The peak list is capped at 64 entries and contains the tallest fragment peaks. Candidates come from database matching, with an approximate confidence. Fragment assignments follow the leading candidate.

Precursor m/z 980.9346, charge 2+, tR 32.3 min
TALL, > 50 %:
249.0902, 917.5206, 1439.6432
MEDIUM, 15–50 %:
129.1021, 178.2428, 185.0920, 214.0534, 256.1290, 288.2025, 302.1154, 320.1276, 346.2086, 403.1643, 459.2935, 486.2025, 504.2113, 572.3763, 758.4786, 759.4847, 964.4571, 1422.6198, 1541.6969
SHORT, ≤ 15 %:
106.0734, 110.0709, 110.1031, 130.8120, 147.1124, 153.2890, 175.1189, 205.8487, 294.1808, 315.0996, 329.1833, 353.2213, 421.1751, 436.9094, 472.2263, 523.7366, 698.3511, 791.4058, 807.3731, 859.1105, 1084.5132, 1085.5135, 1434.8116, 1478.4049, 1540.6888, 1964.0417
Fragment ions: [(129.1021, "y1-H2O"), (147.1124, "y1"), (185.0920, "b2-CH4SO"), (249.0902, "b2"), (256.1290, "b3-CH4SO"), (294.1808, "y2"), (302.1154, "b3-H2O"), (320.1276, "b3"), (403.1643, "b4-H2O"), (421.1751, "b4"), (504.2113, "b5-H2O"), (698.3511, "y5"), (1084.5132, "y9"), (1085.5135, "y9 13C"), (1422.6198, "y12-NH3"), (1439.6432, "y12"), (1540.6888, "y13"), (1541.6969, "y13 13C")]
Best match: TM[Oxidation]ATTPEEANSNFQEFK (99%)
PTMs: oxidation on M2
Formula: C83H125N21O32S
Error: +1.3 ppm
Backbone bonds with an ion: 8 of 16
Neutral mass: 1959.855 Da
Order not shown by the fragments: T1-M2, P6-E8, A9-N12, F13-E15

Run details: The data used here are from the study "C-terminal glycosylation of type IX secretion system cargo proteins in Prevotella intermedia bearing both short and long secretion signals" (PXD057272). Sample origin: Prevotella intermedia ATCC 25611 = DSM 20706. Anaerobic culture 24 h; membrane, vesicle and culture fluid fractions; partial TFMS deglycosylation; SDS-PAGE into 12 gel segments, in-gel trypsin digestion; nanoLC-MS/MS on Orbitrap Fusion Lumos with FAIMS (-25/-45 V), HCD and targeted CID. The sample: strain: ATCC 25611; medium: brain-heart infusion and tryptic soy broth with hemin, vitamin K and cysteine; time: 24 h growth. Digest: trypsin. The instrument was Orbitrap Fusion Lumos.